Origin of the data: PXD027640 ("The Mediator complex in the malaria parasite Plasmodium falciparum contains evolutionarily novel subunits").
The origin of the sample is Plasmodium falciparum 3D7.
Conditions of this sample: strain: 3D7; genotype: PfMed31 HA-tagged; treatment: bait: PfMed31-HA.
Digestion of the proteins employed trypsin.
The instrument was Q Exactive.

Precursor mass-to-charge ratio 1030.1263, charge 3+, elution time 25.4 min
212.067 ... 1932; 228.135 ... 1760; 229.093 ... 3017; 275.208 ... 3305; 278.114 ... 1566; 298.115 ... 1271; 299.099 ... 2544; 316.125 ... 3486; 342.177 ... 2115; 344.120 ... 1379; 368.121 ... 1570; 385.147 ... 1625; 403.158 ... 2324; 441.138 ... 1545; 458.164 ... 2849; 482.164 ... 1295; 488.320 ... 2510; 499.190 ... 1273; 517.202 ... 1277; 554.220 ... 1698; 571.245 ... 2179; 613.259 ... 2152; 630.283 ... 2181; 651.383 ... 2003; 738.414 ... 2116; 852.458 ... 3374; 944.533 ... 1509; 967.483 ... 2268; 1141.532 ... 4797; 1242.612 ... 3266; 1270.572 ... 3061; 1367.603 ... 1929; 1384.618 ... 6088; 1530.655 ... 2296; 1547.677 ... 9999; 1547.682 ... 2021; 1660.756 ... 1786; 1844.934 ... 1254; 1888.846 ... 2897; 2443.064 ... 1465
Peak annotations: y(2) +KK at 275.208, y(4) +NV at 488.320, y(5) +Y at 651.383, y(6) +S at 738.414, y(7) +N at 852.458, y(8) +D at 967.483, y(9) +C[+71.0371] at 1141.532, y(10) +E at 1270.572, y(11) +N at 1384.618, y(12) +Y at 1547.677, y(13) +I at 1660.756, y(15) +NN at 1888.846, b(3) +NSN at 316.125, b(4) +S at 403.158, b(5) +N at 517.202, b(6) +I at 630.283, y(11)-NH3 at 1367.603, y(12)-NH3 at 1530.655, b(3)-H2O at 298.115, b(3)-NH3 at 299.099, b(4)-H2O at 385.147, b(5)-H2O at 499.190, b(6)-NH3 at 613.259, int NI at 228.135, int NN at 229.093, int YN at 278.114, int NIN at 342.177, int NND at 344.120, int NNND at 458.164
Proposed peptide: NSNSNINNNDINNIYNEC[+71.0371]DNSYNVKK (0.85); NNSSNINNNDINNIYNEC[+71.0371]DNSYNVKK (0.05)
Modifications: propionamide on C18 | Elemental formula: C125H194N40O50S | Monoisotopic mass: 3087.3588 Da | Intensity explained: 80% | Cleavages seen: 16 of 25 | From protein: Mediator of RNA polymerase II transcription subunit 4, putative (PF3D7_1465200, Q8IKI6) | Protein positions: 84-109 | Taxon: Plasmodium falciparum | Order taken from the database: N1-N3, N7-I11, N23-V24